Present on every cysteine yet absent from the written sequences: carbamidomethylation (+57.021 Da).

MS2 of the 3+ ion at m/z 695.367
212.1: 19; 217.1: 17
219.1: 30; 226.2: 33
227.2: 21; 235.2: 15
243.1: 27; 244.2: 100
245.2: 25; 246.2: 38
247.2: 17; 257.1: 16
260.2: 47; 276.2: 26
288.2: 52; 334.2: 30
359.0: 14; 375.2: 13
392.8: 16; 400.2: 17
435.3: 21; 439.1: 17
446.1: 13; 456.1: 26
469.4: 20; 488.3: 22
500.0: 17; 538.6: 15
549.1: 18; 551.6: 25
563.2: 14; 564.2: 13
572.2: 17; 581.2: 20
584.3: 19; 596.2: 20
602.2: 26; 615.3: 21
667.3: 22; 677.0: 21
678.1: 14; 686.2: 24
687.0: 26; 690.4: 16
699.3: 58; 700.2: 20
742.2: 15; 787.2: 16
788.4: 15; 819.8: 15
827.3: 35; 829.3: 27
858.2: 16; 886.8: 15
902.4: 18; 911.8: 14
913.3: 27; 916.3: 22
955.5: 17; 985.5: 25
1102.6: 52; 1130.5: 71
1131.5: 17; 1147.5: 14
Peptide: NTENHIFGIAASSGIATGPVK
Chance of being right: 0.99
Mods: none
Elemental formula: C91H146N26O30
Monoisotopic mass: 2083.0698 Da
Backbone bonds with an ion: 10 of 20
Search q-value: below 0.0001
Species: Bacillus subtilis
Measured neutral mass: 2083.079 Da
Residues whose order the peaks leave open: T2-H5, I6-G8, I9-A10, G14-I15, A16-T17, G18-P19, V20-K21
Peak annotations:
212.1: 19 = unknown; 217.1: 17 = unknown
219.1: 30 = unknown; 226.2: 33 = unknown
227.2: 21 = unknown; 235.2: 15 = unknown
243.1: 27 = unknown; 244.2: 100 = unknown
245.2: 25 = unknown; 246.2: 38 = y2
247.2: 17 = unknown; 257.1: 16 = unknown
260.2: 47 = unknown; 276.2: 26 = unknown
288.2: 52 = unknown; 334.2: 30 = unknown
359.0: 14 = unknown; 375.2: 13 = unknown
392.8: 16 = unknown; 400.2: 17 = y4
435.3: 21 = unknown; 439.1: 17 = unknown
446.1: 13 = unknown; 456.1: 26 = unknown
469.4: 20 = unknown; 488.3: 22 = unknown
500.0: 17 = unknown; 538.6: 15 = unknown
549.1: 18 = b10^2+; 551.6: 25 = unknown
563.2: 14 = unknown; 564.2: 13 = unknown
572.2: 17 = y6; 581.2: 20 = unknown
584.3: 19 = unknown; 596.2: 20 = b5
602.2: 26 = unknown; 615.3: 21 = unknown
667.3: 22 = y7-H2O; 677.0: 21 = unknown
678.1: 14 = unknown; 686.2: 24 = unknown
687.0: 26 = unknown; 690.4: 16 = unknown
699.3: 58 = unknown; 700.2: 20 = unknown
742.2: 15 = y8; 787.2: 16 = unknown
788.4: 15 = unknown; 819.8: 15 = unknown
827.3: 35 = unknown; 829.3: 27 = y9
858.2: 16 = unknown; 886.8: 15 = unknown
902.4: 18 = unknown; 911.8: 14 = unknown
913.3: 27 = b8; 916.3: 22 = y10
955.5: 17 = unknown; 985.5: 25 = y20^2+
1102.6: 52 = unknown; 1130.5: 71 = unknown
1131.5: 17 = unknown; 1147.5: 14 = unknown

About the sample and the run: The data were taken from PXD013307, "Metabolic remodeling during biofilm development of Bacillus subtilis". Sample: Bacillus subtilis subsp. subtilis NCIB 3610 = ATCC 6051 = DSM 10. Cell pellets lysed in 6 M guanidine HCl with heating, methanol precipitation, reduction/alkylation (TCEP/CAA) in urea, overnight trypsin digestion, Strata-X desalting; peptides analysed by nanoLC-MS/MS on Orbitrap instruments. Experimental condition: strain: NCIB 3610; material: pellicle biofilm cells; time: 32 h. Protease for the digest: trypsin. Precursor fragmentation: HCD. Low-resolution MS/MS; allow 0.5 m/z on fragment masses.